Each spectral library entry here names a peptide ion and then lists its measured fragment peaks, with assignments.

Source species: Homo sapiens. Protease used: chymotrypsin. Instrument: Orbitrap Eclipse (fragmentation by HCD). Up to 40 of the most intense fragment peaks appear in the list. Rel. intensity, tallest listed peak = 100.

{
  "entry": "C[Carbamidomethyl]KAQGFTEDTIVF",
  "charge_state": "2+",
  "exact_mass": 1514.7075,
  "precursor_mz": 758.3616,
  "mz": [120.081, 129.102, 136.075, 166.086, 167.055, 173.128, 200.139, 201.123, 228.134, 239.095, 265.155, 284.196, 299.062, 301.152, 316.187, 346.125, 355.071, 359.029, 400.219, 401.218, 415.037, 429.089, 457.248, 488.228, 514.298, 519.223, 560.741, 569.747, 645.326, 692.323, 793.371, 922.409, 1037.434, 1094.469, 1120.472, 1138.485, 1201.615, 1233.561, 1251.567, 1287.560],
  "intensity": [30, 42, 15, 28, 23, 25, 21, 21, 16, 27, 59, 19, 100, 18, 32, 16, 28, 60, 20, 23, 35, 28, 41, 22, 18, 37, 47, 39, 50, 28, 22, 27, 29, 16, 79, 70, 22, 27, 44, 17],
  "ion": ["imm. F", "", "", "y1", "", "", "int KA", "", "", "", "y2", "", "", "", "", "int TED", "", "", "", "", "", "", "", "b4", "", "b9^2", "b10-18^2", "b10^2", "", "b6", "b7", "b8", "b9", "", "b10-18", "b10", "", "b11-18", "b11", ""]
}
Confidence: 98%

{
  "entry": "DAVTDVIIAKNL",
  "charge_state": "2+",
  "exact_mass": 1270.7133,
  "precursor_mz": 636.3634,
  "mz": [120.080, 129.102, 159.076, 187.071, 199.180, 200.139, 201.123, 227.102, 227.175, 228.134, 229.118, 242.150, 258.109, 260.106, 286.140, 316.151, 374.240, 392.180, 445.278, 502.217, 558.363, 601.283, 661.343, 671.445, 731.350, 742.337, 774.423, 786.430, 814.425, 831.446, 874.488, 902.485, 916.467, 986.585, 987.577, 1015.566, 1027.498, 1040.518, 1044.491, 1045.488],
  "intensity": [55, 43, 28, 60, 68, 45, 23, 50, 29, 25, 24, 28, 34, 26, 29, 28, 30, 39, 44, 23, 30, 27, 39, 22, 23, 42, 23, 40, 65, 50, 33, 100, 34, 33, 56, 50, 23, 28, 39, 46],
  "ion": ["", "", "a2", "b2", "", "", "", "", "", "y2-18", "y2-17", "", "", "", "b3", "int VTD", "y3", "", "y4", "b5", "y5", "b6", "", "y6", "", "", "", "", "", "", "", "", "", "y9", "", "", "", "", "", ""]
}
Confidence: 99%